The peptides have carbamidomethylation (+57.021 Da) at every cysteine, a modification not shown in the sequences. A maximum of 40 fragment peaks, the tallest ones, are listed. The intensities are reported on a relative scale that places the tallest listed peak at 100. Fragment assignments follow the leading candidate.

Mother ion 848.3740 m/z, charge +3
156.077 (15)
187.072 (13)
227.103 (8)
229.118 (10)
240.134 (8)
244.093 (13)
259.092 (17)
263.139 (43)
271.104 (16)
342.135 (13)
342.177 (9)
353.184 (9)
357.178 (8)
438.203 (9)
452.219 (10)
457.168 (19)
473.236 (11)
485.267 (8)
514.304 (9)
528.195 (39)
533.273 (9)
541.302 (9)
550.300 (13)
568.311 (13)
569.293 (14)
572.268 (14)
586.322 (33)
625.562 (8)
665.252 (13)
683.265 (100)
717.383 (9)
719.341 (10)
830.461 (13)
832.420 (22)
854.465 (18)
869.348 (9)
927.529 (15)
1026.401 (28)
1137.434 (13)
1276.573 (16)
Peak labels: 156.077 = y(1); 187.072 = internal-GE; 227.103 = internal-PE; 229.118 = internal-DL; 244.093 = internal-QD; 259.092 = internal-EE; 271.104 = y(2); 357.178 = internal-IQD; 457.168 = y(4); 528.195 = internal-PEDAD; 572.268 = b(5); 665.252 = y(6)-18; 683.265 = y(6); 719.341 = b(6); 832.420 = b(7); 1026.401 = y(9); 1137.434 = y(10)-17; 1276.573 = b(11)
Best hit: NKDVDFIGEEEIQDLDPEDADH
Chance of being right: 90%
Other candidates: none close
PTMs: none
Formula: C107H159N27O45
Calculated mass: 2542.0983 Da
Precursor error: +0.7 ppm
Share of listed intensity explained: 56%
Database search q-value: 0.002
Protein: SAP domain-containing ribonucleoprotein (ccar-1, A0A0S4XR43)
Protein positions: 381-402
Observed mass: 2542.100 Da
Stretches of unproven order: N1-D5, G8-E11, I12-Q13, D14-D16, P17-E18, D19-A20

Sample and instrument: Sample organism: Caenorhabditis elegans. Recorded for this sample: strain: syp-4::ha(ie29); gfp::cosa-1(meIs8); genotype: HA-tagged SYP-4, GFP-tagged COSA-1; material: meiotic nuclei from germline; time: young adult (48 hours after L1); medium: peptone-enriched nematode growth medium with E. coli OP50; treatment: bait: anti-HA antibody (SYP-4::HA); extract: anti-HA immunoprecipitation, in-gel digestion. The peptides result from digestion with chymotrypsin.